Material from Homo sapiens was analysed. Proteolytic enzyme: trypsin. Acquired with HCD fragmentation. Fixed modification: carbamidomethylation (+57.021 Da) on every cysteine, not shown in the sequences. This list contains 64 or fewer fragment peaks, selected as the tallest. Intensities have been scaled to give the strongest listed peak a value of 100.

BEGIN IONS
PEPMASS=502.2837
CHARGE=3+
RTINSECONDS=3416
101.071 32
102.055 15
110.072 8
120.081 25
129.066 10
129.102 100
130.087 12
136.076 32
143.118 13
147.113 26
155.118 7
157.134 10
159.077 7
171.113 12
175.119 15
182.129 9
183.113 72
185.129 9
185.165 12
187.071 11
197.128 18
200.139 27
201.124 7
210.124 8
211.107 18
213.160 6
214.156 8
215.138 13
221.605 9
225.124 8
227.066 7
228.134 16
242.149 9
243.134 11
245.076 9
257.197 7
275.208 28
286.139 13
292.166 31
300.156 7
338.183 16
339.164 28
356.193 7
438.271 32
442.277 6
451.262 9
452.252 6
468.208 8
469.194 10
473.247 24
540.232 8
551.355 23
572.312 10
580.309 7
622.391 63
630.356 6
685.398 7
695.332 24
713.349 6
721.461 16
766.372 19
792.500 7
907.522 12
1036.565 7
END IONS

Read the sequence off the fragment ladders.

Given a precursor m/z of 502.2837 and a charge of 3+, the neutral mass equals 1503.829 Da.

The y-ion series, read from the C-terminus, with a start of 19.018 (water plus a proton):
y1 147.113: +128.095 = K
y2 275.208: +128.095 = K
y3 438.271: +163.063 = Y
y4 551.355: +113.084 = L/I
y5 622.391: +71.036 = A
y6 721.461: +99.070 = V
y7 792.500: +71.039 = A
y8 907.522: +115.022 = D
y9 1036.565: +129.043 = E
Last y ion to MH+: 468.27 = a gap of unknown composition

b ions: N-terminus first, starting mass one proton (1.007):
b2 228.134: +227.127 = a gap that fits A + R, or L/I + N, or Q + V (order open)
b3 356.193: +128.059 = Q
b 713.349: +357.156 = a gap of unknown composition

Between the cleavages of b 356.193 and y 1036.565, by the precursor mass: 113.09 = L/I

Reading, N- to C-terminus: (227.127 Da)QLEDAVALYKK (unresolved stretches are given as masses). L is written for L/I.

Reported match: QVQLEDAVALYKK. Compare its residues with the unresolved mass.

- QV: calculated 227.127, observed 227.127
The peptide's calculated mass is 1503.830 Da.

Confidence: 99%
Annotated peaks: 101.071: a1, 102.055: imm. E, 129.102: y1-H2O, 130.087: y1-NH3, 136.076: imm. Y, 143.118: int AV-CO, 147.113: y1, 157.134: int AL-CO, 159.077: int DA-CO, 171.113: int AV, 185.129: int AL, 187.071: int DA, 200.139: a2, 210.124: b2-H2O, 211.107: b2-NH3, 214.156: int QL-CO, 215.138: int LE-CO, 225.124: int LE-H2O, 227.066: int ED-H2O, 228.134: b2, 242.149: int QL, 243.134: int LE, 245.076: int ED, 257.197: y2-H2O, 275.208: y2, 286.139: int DAV, 292.166: int YK, 338.183: b3-H2O, 339.164: b3-NH3, 356.193: b3, 438.271: y3, 451.262: b4-H2O, 452.252: b4-NH3, 551.355: y4, 580.309: b5-H2O, 622.391: y5, 630.356: y11-H2O(2+), 695.332: b6-H2O, 713.349: b6, 721.461: y6, 766.372: b7-H2O, 792.500: y7, 907.522: y8, 1036.565: y9